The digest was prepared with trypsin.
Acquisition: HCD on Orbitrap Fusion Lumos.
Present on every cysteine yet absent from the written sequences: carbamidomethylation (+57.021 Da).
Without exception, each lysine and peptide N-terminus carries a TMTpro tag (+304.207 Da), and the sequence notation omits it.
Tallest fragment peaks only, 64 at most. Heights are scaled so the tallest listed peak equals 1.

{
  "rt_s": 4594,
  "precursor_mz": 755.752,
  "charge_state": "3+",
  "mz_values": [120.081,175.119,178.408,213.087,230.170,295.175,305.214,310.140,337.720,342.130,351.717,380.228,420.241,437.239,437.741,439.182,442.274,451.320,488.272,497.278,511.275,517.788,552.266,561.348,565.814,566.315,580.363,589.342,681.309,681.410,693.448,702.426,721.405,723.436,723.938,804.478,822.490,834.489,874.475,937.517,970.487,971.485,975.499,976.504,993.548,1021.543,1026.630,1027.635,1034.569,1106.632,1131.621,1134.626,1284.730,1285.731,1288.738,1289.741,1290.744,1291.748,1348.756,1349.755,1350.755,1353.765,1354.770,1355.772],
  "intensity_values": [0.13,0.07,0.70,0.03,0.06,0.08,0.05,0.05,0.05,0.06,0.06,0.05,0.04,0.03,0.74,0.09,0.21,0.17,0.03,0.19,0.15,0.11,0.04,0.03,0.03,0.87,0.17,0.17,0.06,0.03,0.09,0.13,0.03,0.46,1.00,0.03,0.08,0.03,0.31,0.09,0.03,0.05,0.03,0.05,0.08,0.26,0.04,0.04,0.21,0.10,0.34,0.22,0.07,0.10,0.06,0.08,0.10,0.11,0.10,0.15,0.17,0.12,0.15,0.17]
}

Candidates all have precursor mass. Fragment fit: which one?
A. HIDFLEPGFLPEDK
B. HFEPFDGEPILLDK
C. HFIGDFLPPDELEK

The answer is C, HFIGDFLPPDELEK. b and y ions with a match: 2 for A, 4 for B and 20 for C.

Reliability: confident
Peak labels: immonium F = 120.081, PD internal = 213.087, b2^2 = 295.175, cleaved tag = 305.214, PPD internal = 310.140, PDE internal = 342.130, b3^2 = 351.717, b4^2 = 380.228, b5^2 = 437.741, PPDE internal = 439.182, b1 = 442.274, y1 = 451.320, b6^2 = 511.275, y6^2 = 517.788, PPDEL internal = 552.266, a2 = 561.348, y7^2 = 566.315, y2 = 580.363, b2 = 589.342, PPDELE internal = 681.309, y3 = 693.448, b3 = 702.426, y4-18 = 804.478, y4 = 822.490, b5 = 874.475, y5 = 937.517, a6 = 993.548, b6 = 1021.543, y6 = 1034.569, a7 = 1106.632, y7 = 1131.621, b7 = 1134.626